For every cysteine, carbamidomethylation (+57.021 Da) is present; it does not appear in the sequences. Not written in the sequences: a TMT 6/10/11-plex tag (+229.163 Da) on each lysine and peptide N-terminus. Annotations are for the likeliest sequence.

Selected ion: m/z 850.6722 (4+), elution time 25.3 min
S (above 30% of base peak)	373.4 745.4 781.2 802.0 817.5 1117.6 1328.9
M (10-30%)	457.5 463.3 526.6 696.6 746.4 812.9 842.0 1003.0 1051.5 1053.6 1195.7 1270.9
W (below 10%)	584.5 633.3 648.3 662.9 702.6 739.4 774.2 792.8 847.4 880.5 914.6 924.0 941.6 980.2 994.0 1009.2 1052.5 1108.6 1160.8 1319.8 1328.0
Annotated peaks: y2+ = 463.3; y4+ = 648.3; y5+ = 745.4; y5++ = 373.4; y7++ = 457.5; y9++ = 584.5; b9++ = 781.2; b14++ = 1003.0; b12-H2O++ = 914.6; y5+ iso1 = 746.4
First choice: TEIKEEEDQPSTSATQSS(+79.97)PAPGQSK (prob. 0.60); alternatively TEIKEEEDQPSTSATQS(+79.97)SPAPGQSK (prob. 0.10); alternatively TEIKEEEDQPS(+79.97)TSATQSSPAPGQSK (prob. 0.05); alternatively something else (prob. 0.25)
Too few site-determining ions to place the modification firmly.

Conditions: The sample was taken from Homo sapiens. Sample details: strain: HEK293T; material: cells; extract: phosphopeptide enrichment (Fe-NTA); fraction: 5. Digestion of the proteins employed trypsin. Fragmentation: CID; instrument: Orbitrap Fusion Lumos. MS2 resolution: low (0.5 m/z tolerance).